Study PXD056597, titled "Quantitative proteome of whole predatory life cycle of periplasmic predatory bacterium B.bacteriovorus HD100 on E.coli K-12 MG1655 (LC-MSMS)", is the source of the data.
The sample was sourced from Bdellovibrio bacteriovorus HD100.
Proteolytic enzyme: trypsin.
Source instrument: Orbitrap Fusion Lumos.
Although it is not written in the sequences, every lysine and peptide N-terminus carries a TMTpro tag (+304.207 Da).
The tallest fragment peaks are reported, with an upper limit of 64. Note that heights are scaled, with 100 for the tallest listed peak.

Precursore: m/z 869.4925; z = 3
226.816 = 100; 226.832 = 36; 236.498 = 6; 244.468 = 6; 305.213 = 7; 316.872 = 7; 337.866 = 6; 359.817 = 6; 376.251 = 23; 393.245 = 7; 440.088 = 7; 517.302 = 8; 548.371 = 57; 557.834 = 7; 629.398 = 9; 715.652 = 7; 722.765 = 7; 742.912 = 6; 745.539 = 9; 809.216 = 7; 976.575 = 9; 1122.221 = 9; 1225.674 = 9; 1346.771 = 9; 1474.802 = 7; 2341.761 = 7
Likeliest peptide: APVGVGFTVVDHFTNNVPK
Confidence in the match: 0.90
Modified residues: only the fixed ones | Formula: C108[13C]14H190N26[15N]4O32 | Calculated monoisotopic mass: 2605.4514 Da | Precursor error: +1.7 ppm | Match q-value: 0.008 | Protein: 4-hydroxyphenylpyruvate dioxygenase (Bd3543, Q6MHJ8) | Residues: 151-169
Interpreted peaks: y2 at 548.371; y6 at 976.575; y10 at 1474.802; b1 at 376.251; b4 at 629.398; b11 at 1346.771; cleaved tag at 305.213